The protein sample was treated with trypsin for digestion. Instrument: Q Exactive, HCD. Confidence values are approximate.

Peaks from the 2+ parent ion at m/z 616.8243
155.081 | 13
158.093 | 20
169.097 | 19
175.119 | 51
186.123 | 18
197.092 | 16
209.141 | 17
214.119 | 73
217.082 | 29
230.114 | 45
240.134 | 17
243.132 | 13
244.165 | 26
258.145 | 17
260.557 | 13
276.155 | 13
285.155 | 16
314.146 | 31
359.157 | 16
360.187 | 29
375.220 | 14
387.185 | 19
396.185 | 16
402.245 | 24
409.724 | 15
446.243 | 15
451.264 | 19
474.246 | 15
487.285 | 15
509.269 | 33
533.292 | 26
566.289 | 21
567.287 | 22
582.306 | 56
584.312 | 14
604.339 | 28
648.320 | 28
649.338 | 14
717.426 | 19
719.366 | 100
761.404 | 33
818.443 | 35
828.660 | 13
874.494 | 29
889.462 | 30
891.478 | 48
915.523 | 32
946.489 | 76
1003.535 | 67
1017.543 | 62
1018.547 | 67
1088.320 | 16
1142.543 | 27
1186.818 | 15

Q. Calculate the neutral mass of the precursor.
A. 1231.634 Da = 2 × (m/z − 1.00728).

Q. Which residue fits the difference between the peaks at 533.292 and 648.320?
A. The distance between the peaks is 115.028, which fits the residue mass of aspartate (D), 115.027.

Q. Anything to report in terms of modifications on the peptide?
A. No.

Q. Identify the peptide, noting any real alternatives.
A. {"TQELLDTGVEK": 0.99}

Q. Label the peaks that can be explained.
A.
276.16 y2
375.22 y3
533.29 y5
648.32 y6
761.40 y7
874.49 y8
1003.54 y9
566.29 y10++
230.11 b2
359.16 b3
258.15 y2-H2O
387.19 internal LDTG
Further peaks fit a co-eluting peptide: VNAGAVHMYIR/2 at m/z 615.83, with y1 175.12, b2 214.12, b3 285.16, y3 451.26, y4 582.31, b7 649.34, y5 719.37, y8 946.49